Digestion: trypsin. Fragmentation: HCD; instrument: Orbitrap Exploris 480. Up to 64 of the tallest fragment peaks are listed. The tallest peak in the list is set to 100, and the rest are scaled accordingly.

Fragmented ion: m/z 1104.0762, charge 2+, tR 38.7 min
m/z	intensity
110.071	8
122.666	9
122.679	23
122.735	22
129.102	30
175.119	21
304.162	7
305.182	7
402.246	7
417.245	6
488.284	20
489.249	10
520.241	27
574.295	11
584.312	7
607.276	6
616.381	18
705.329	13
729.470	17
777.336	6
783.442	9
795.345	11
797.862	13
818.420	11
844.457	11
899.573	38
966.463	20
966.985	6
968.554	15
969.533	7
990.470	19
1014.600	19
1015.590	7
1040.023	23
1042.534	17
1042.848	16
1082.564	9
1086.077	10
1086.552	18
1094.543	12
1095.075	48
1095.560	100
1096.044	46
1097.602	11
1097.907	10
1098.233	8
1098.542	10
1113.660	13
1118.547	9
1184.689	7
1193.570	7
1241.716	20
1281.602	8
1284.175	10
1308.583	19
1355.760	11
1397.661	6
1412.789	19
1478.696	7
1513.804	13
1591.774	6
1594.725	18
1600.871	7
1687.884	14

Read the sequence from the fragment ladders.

Converting the precursor at m/z 1104.0762 (2+) to neutral mass gives 2206.138 Da.

y ions read from the C-terminal end; the starting point is water plus a proton (19.018):
y1 175.119: +156.101 = R
y2 304.162: +129.043 = E
y3 417.245: +113.083 = L/I
y4 488.284: +71.039 = A
y5 616.381: +128.097 = K
y6 729.470: +113.089 = L/I
y8 899.573: +170.103 = a gap, perhaps A + V, or G + L/I
y9 1014.600: +115.027 = D
y10 1113.660: +99.060 = V
y11 1184.689: +71.029 = A
y12 1241.716: +57.027 = G
y13 1355.760: +114.044 = N
y14 1412.789: +57.029 = G
y16 1600.871: +188.082 = a gap, perhaps S + T
y17 1687.884: +87.013 = S
Gap between the last y ion and the whole peptide (MH+): 519.26 = residues left unassigned

b ions read from the N-terminal end; the starting point is a proton (1.007):
b 520.241: +519.234 = residues left unassigned
b 607.276: +87.035 = S
b 795.345: +188.069 = a gap, perhaps G + M, or S + T

What the steps support is [519.234 Da]S[188.069 Da]GNGAVD[170.103 Da]LKALER; they leave the rest open. L = Leu or Ile.

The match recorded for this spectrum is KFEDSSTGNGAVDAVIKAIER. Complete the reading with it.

519.234 = KFED (calculated 519.233)
188.069 = ST (calculated 188.080)
170.103 = AV (calculated 170.106)
Whole peptide: calculated 2206.123 Da, measured 2206.138.

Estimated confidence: high
Peaks accounted for: 175.119 -> y1, 304.162 -> y2, 417.245 -> y3, 488.284 -> y4, 616.381 -> y5, 729.470 -> y6, 899.573 -> y8, 1014.600 -> y9, 1113.660 -> y10, 1184.689 -> y11, 1241.716 -> y12, 1355.760 -> y13, 1412.789 -> y14, 1513.804 -> y15, 1600.871 -> y16, 1687.884 -> y17, 844.457 -> y17^2+, 1040.023 -> y20^2+, 520.241 -> b4, 607.276 -> b5, 795.345 -> b7, 1308.583 -> b13, 1478.696 -> b15, 1591.774 -> b16, 777.336 -> b7-18, 1095.075 -> precursor-18^2+, 1095.560 -> precursor-17^2+